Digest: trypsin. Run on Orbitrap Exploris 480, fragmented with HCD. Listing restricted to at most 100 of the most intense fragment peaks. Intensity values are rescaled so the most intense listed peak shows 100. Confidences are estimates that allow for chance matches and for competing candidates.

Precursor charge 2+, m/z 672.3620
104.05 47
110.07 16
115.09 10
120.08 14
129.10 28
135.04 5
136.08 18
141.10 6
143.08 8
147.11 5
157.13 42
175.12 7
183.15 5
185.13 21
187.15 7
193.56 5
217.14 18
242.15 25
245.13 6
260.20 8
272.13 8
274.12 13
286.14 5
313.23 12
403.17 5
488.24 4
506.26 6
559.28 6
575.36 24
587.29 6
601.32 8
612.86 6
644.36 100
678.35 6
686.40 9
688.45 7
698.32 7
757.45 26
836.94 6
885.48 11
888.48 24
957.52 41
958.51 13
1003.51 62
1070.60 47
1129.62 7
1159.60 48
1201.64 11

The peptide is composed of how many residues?
The peptide is 13 residues long.

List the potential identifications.
#1 AIGVDMLPAMLGR (90%)

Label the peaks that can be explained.
644.36 is y6 | 1003.51 is y9 | 1159.60 is y11 | 104.05 is immonium M | 157.13 is a2 | 757.45 is y7 | 242.15 is b3 | 888.48 is y8 | 185.13 is b2 | 217.14 is int(ML-CO) | 272.13 is int(GVD) | 175.12 is y1 | 245.13 is int(ML) | 587.29 is b6 | 403.17 is int(GVDM)

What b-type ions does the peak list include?
b2, b3 and b6.

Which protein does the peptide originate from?
Methyltransferase type 11 (C3Y92_16485, A0A4V0YR67, Solidesulfovibrio carbinolicus), residues 540 to 552.

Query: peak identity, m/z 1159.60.
That peak, m/z 1159.60, is y11: the last 11 residues (GVDMLPAMLGR), charge 1+.